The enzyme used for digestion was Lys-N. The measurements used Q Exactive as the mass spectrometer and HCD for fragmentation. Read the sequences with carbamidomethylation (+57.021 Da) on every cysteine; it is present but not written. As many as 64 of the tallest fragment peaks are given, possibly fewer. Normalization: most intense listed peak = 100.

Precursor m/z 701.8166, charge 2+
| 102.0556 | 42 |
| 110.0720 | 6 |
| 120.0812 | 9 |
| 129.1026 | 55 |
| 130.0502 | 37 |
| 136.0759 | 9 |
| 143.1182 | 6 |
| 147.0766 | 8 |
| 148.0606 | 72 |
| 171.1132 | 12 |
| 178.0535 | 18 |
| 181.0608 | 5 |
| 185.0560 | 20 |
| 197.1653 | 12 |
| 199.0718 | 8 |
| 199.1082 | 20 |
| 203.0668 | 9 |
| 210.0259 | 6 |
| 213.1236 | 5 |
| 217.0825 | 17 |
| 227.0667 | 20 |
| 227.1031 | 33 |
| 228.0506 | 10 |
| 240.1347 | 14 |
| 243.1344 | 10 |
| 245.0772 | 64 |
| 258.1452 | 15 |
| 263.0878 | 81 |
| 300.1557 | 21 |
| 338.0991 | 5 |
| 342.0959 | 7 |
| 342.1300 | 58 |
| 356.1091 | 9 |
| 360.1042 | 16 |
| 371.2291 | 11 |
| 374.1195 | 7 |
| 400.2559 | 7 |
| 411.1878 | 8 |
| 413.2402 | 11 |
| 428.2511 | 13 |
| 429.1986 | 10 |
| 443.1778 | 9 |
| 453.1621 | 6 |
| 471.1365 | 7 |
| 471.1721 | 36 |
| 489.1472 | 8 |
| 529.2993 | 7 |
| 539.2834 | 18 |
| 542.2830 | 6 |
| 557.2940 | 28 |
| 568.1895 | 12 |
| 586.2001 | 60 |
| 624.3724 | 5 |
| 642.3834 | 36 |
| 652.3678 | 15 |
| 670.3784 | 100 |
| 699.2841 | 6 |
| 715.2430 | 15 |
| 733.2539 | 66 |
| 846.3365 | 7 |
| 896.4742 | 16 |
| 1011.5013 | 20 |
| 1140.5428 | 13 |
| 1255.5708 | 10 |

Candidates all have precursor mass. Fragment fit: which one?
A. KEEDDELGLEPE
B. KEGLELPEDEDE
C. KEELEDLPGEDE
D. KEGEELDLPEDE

Answer: B

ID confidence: 0.99
Peak assignments: 148.0606 [y1] | 263.0878 [y2] | 733.2539 [y6] | 846.3365 [y7] | 258.1452 [b2] | 428.2511 [b4] | 557.2940 [b5] | 670.3784 [b6] | 896.4742 [b8] | 1011.5013 [b9] | 1140.5428 [b10] | 1255.5708 [b11] | 130.0502 [y1-H2O] | 245.0772 [y2-H2O] | 374.1195 [y3-H2O] | 489.1472 [y4-H2O] | 715.2430 [y6-H2O] | 240.1347 [b2-H2O] | 539.2834 [b5-H2O] | 652.3678 [b6-H2O] | 400.2559 [a4] | 529.2993 [a5] | 642.3834 [a6] | 143.1182 [int(GL-CO)] | 171.1132 [int(GL)] | 199.1082 [int(PE-CO)] | 227.1031 [int(PE)] | 243.1344 [int(LE)] | 300.1557 [int(EGL)] | 342.0959 [int(DED-H2O)] | 342.1300 [int(PED)] | 360.1042 [int(DED)] | 413.2402 [int(GLEL)] | 429.1986 [int(EGLE)] | 471.1721 [int(PEDE)] | 586.2001 [int(PEDED)] | 102.0556 [imm E]